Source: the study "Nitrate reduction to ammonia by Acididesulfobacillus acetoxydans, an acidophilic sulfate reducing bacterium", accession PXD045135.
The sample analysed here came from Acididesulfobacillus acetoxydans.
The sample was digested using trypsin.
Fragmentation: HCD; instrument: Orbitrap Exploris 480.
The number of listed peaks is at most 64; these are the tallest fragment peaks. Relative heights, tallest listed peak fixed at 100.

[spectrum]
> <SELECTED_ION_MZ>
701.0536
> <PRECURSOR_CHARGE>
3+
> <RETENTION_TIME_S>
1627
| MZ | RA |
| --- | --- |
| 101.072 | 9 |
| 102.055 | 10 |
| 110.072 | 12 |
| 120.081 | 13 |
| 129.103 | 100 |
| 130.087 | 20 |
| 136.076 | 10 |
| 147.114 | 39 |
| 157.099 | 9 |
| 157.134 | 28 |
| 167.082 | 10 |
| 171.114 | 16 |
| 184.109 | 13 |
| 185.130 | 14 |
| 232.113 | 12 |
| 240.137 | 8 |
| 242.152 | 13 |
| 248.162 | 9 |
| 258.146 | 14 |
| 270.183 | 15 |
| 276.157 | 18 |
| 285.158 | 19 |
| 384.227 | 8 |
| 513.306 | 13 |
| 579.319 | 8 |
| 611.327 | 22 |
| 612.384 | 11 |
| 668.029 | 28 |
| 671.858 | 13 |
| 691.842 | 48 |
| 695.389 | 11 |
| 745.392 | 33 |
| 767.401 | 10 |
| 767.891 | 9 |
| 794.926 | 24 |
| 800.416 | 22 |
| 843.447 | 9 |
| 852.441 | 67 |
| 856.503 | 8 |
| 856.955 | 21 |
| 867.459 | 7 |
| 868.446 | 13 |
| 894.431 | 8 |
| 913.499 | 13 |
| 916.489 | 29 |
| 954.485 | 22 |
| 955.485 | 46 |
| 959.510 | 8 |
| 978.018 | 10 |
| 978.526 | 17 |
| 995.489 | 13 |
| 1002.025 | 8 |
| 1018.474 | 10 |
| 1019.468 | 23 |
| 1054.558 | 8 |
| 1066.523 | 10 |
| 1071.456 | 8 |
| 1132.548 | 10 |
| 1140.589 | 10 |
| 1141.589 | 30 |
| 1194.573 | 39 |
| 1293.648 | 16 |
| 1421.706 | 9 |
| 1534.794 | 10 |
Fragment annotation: 129.103: a2; 852.441: y15++; 147.114: y1; 745.392: y13++; 916.489: y16++; 668.029: y18+++; 794.926: y14++; 800.416: b15++; 611.327: y16+++; 856.955: b16++; 130.087: y1-NH3; 276.157: y2; 978.526: b18++ isotope; 171.114: GL internal; 270.183: b3; 258.146: y2-H2O; 120.081: F immonium; 913.499: b17++; 671.858: b13++; 513.306: b5; 978.018: b18++; 102.055: E immonium; 101.072: Q immonium; 157.099: b2
Peptide: VGLKDVFGESGRPQELLEK (99%)
Chemical formula: C93H153N25O30
Calculated mass: 2100.1215 Da
Error: +8.3 ppm
Matched intensity: 50%
Measured neutral mass: 2100.139 Da
Stretches of unproven order: F7-P13, Q14-E15
Probably co-isolated: LAGGVAVIQVGAATETEMKEK, charge 3, m/z 701.38; its peaks: 185.130: b2; 242.152: b3; 894.431: y7; 1066.523: y9; 1194.573: y11; 1293.648: y12; 1421.706: y13; 1534.794: y14